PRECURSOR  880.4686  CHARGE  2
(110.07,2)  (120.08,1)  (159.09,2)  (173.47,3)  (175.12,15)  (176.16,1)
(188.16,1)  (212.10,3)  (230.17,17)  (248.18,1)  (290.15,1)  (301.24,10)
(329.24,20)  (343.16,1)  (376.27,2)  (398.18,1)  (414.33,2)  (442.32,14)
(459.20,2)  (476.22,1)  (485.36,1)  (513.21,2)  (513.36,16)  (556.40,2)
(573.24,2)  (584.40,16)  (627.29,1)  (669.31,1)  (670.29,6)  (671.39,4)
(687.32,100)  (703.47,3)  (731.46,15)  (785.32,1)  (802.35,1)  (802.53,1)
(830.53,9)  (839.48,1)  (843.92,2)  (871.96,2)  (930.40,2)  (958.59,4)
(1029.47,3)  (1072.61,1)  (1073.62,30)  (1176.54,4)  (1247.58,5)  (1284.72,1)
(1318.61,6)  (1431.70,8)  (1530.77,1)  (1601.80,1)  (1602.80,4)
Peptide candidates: {"(tmt)-VLAAFVQDPNWDR": "confident"}
PTMs: a TMT 6/10/11-plex tag on the N-terminus
Calculated monoisotopic mass: 1758.9256 Da
Precursor mass error: -1.7 ppm
Intensity explained: 93%
Bonds covered: 11 of 12
Protein: Sorting nexin-3 (CTHT_0011560, G0S0X3)
Residues: 180-192
Residues the ladder does not order: P9-N10
Peaks accounted for: 120.08 is immonium F | 159.09 is immonium W | 175.12 is y1 | 212.10 is PN internal | 230.17 is cleaved tag | 290.15 is y2 | 301.24 is a1 | 329.24 is b1 | 343.16 is VQD internal | 398.18 is PNW internal | 414.33 is a2 | 442.32 is b2 | 459.20 is y3-NH3 | 476.22 is y3 | 485.36 is a3 | 513.21 is DPNW internal | 513.36 is b3 | 556.40 is a4 | 573.24 is y4-NH3 | 584.40 is b4 | 669.31 is y5-H2O | 670.29 is y5-NH3 | 687.32 is y5 | 703.47 is a5 | 731.46 is b5 | 785.32 is y6-NH3 | 802.35 is y6 | 802.53 is a6 | 830.53 is b6 | 871.96 is precursor-NH3^2+ | 930.40 is y7 | 958.59 is b7 | 1029.47 is y8 | 1073.62 is b8 | 1176.54 is y9 | 1247.58 is y10 | 1284.72 is b10 | 1318.61 is y11 | 1431.70 is y12

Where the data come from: In terms of species, the sample is from Thermochaetoides thermophila. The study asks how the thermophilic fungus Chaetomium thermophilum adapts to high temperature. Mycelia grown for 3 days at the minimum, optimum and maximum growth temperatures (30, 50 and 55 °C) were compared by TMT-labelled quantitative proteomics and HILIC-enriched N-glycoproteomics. Sample conditions: strain: CGMCC 3.17990; material: mycelium; medium: CCM medium; time: 3 days growth; temperature: 30, 50 and 55 °C mixed in one TMT set; fraction: 12. The protease used was trypsin. Run on Q Exactive Plus, fragmented with HCD.